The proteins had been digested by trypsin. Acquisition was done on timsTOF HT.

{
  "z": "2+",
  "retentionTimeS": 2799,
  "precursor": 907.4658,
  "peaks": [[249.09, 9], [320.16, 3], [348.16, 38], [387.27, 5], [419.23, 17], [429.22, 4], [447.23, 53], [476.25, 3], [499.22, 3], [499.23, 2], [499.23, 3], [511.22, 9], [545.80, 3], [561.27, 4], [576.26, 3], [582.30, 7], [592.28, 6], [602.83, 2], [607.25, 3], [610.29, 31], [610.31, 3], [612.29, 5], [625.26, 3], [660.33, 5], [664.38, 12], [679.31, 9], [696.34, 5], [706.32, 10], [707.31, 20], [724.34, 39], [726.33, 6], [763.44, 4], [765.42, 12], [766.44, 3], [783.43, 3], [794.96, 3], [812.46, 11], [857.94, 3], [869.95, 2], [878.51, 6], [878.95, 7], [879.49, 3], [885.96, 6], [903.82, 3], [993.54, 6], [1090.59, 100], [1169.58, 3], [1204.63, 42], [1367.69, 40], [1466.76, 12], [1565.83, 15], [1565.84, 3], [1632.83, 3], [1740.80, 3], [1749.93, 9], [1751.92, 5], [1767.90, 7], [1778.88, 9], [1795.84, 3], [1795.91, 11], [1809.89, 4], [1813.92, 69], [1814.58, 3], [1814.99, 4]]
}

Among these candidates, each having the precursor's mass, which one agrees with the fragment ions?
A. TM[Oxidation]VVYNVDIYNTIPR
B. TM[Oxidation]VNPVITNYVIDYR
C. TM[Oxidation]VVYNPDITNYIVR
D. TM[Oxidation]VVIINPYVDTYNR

Pick C, TM[Oxidation]VVYNPDITNYIVR.

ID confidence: high
Annotated peaks:
* 387.27 = y3
* 664.38 = y5
* 765.42 = y6
* 878.51 = y7
* 993.54 = y8
* 1090.59 = y9
* 545.80 = y9^2
* 1204.63 = y10
* 602.83 = y10^2
* 1367.69 = y11
* 1466.76 = y12
* 1565.83 = y13
* 783.43 = y13^2
* 249.09 = b2
* 348.16 = b3
* 447.23 = b4
* 610.29 = b5
* 724.34 = b6
* 429.22 = b4-H2O
* 592.28 = b5-H2O
* 660.33 = b6-CH4SO
* 706.32 = b6-H2O
* 707.31 = b6-NH3
* 320.16 = a3
* 419.23 = a4
* 696.34 = a6
* 1813.92 = prec
* 476.25 = internal-VVYN